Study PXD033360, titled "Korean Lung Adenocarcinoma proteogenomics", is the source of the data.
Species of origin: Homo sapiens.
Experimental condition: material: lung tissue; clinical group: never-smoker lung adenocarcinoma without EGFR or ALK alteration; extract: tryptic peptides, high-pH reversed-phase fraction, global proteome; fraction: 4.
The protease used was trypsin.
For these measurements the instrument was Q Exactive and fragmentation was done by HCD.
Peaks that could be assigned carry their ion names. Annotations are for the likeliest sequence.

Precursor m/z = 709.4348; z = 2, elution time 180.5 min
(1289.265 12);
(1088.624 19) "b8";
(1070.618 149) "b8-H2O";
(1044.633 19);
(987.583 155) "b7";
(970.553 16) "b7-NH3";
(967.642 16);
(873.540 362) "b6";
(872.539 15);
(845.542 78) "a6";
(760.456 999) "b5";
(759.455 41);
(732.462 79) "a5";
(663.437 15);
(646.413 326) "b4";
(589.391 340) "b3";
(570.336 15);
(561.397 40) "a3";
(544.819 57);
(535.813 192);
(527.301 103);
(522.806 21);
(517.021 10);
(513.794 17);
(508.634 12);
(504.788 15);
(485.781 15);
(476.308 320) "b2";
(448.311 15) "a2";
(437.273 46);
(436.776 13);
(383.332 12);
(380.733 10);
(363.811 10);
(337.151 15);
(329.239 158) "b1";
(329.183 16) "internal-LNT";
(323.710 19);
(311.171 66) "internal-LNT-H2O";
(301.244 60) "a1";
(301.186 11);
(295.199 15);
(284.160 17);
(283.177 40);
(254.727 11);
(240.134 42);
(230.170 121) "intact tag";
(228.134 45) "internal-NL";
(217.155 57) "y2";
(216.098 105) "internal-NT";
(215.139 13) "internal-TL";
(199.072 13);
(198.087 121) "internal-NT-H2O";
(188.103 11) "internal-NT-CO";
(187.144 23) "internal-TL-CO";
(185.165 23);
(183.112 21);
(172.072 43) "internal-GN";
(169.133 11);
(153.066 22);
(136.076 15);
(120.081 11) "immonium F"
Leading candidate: [+229.1629]-VFIGNLNTLVV, 0.99
PTMs: a TMT 6/10/11-plex tag on the N-terminus; Molecular formula: C64[13C]4H113N14[15N]O17; Calculated mass: 1416.8543 Da; Precursor mass error: +0.5 ppm; Intensity explained: 80%; Precursor neutral mass: 1416.855 Da; Cleavage: one end was not made by the enzyme; Residues the ladder does not order: none